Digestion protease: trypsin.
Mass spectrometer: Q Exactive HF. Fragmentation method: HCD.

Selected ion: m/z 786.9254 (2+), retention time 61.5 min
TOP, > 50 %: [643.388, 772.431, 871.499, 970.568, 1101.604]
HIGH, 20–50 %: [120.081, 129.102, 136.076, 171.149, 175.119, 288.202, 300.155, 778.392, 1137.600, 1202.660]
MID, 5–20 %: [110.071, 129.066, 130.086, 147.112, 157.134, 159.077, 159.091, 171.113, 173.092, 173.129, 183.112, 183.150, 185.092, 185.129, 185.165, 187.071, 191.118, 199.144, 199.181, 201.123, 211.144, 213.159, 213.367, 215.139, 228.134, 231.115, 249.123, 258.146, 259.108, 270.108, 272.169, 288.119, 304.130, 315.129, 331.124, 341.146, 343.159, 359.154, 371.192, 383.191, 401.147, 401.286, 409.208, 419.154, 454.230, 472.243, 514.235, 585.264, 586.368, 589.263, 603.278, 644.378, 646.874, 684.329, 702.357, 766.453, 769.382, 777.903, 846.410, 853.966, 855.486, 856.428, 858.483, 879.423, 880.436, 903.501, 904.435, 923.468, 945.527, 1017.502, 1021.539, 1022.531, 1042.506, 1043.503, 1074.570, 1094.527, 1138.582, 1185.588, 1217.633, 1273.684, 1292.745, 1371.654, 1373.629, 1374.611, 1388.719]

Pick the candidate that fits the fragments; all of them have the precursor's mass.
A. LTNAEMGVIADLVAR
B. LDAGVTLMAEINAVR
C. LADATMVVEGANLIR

Option C.

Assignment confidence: 0.99
Annotation: y8 = 871.499; y9 = 970.568; y10 = 1101.604; y6 = 643.388; y7 = 772.431; y11 = 1202.660; b3 = 300.155; y1 = 175.119; y2 = 288.202; internal VV-CO = 171.149; a2 = 157.134; b2 = 185.129; b6-H2O = 585.264; internal DAT-H2O = 270.108; internal VV = 199.144; y13 = 1388.719; internal NL = 228.134; b6 = 603.278; y12 = 1273.684; internal AD = 187.071; b5-H2O = 454.230; b4 = 371.192; internal DAT = 288.119; b5 = 472.243; b7-H2O = 684.329; internal MV = 231.115; internal AD-CO = 159.077; internal GA = 129.066; internal ADAT = 359.154; y3 = 401.286; internal ATM = 304.130; internal AT = 173.092; y5 = 586.368; b7 = 702.357